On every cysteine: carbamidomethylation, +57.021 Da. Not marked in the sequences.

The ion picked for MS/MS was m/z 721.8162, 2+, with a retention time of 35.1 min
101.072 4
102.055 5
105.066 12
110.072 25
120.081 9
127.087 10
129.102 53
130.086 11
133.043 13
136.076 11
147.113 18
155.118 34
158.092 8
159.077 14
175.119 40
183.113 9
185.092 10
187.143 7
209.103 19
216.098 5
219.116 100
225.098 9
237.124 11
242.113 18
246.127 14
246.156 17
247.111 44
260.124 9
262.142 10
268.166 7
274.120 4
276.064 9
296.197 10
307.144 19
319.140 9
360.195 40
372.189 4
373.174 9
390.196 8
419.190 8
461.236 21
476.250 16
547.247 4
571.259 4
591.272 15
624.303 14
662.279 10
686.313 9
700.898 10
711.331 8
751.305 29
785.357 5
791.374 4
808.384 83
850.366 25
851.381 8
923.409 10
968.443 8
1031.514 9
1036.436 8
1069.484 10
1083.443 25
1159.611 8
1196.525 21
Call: M(+15.99)VICDPSYAQDK
Estimated probability: 99%
Precursor mass error: -2.7 ppm
Share of listed intensity explained: 56%
Bonds covered: 10 of 11
From protein: Rab GDP dissociation inhibitor (DPMN_121140, A0A9D4GSZ6)
Taxon: Dreissena polymorpha
Residues whose order the peaks leave open: M1-V2
Annotated peaks: {"y1": 147.113, "y2": 262.142, "y3": 390.196, "y4": 461.236, "y5": 624.303, "y6": 711.331, "y7": 808.384, "y8": 923.409, "y9": 1083.443, "y10": 1196.525, "b2": 247.111, "b3": 360.195, "y1-H2O": 129.102, "y1-NH3": 130.086, "y3-H2O": 372.189, "y3-NH3": 373.174, "b2-CH4SO": 183.113, "b3-CH4SO": 296.197, "a2": 219.116, "PS internal": 185.092, "IC-CO internal": 246.127, "IC internal": 274.120, "CD internal": 276.064, "PSYA internal": 419.190, "PSYAQ internal": 547.247, "PSYAQD internal": 662.279, "imm Q": 101.072, "imm C(cam)": 133.043, "imm Y": 136.076}

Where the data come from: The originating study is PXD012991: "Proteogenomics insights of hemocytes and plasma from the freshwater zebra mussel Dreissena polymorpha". In terms of species, the sample is from Dreissena polymorpha. The digesting enzyme was trypsin. Measured on Q Exactive.